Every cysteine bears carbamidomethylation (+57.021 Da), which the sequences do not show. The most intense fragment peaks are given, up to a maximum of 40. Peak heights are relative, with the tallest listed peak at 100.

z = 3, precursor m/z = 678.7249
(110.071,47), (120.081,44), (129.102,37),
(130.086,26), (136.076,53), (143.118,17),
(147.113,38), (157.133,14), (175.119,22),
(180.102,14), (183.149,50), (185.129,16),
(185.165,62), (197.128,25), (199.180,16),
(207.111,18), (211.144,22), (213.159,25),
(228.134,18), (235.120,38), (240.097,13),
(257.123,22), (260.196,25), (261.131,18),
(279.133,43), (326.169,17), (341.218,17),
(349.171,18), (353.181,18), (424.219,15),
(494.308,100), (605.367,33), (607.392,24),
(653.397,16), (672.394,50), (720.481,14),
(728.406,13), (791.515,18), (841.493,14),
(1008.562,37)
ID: IVQQIAILM(+15.99)GCAILPHLK
Estimated confidence: 0.99
Mods: oxidation on M9; Precursor mass error: -0.0 ppm; Matched intensity: 43%; Bond coverage: 10 of 17; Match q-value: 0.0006; Measured neutral mass: 2033.153 Da
What each peak is: 110.071: immonium H | 129.102: y1-H2O | 130.086: y1-NH3 | 147.113: y1 | 185.165: a2 | 213.159: b2 | 260.196: y2 | 341.218: b3 | 494.308: y4 | 607.392: y5 | 653.397: b6 | 720.481: y6 | 791.515: y7 | 1008.562: y9

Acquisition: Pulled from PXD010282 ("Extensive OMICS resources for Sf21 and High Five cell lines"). The study covers Spodoptera frugiperda and Trichoplusia ni. Sample details: strain: Sf21; material: cells; extract: tryptic peptides, high pH reversed-phase prefractionated; method: MaxQuant Andromeda peak list, HCD FTMS. The sample was digested using trypsin. The peak lists were processed by MaxQuant, which moves fragments of known charge to their 1+ m/z.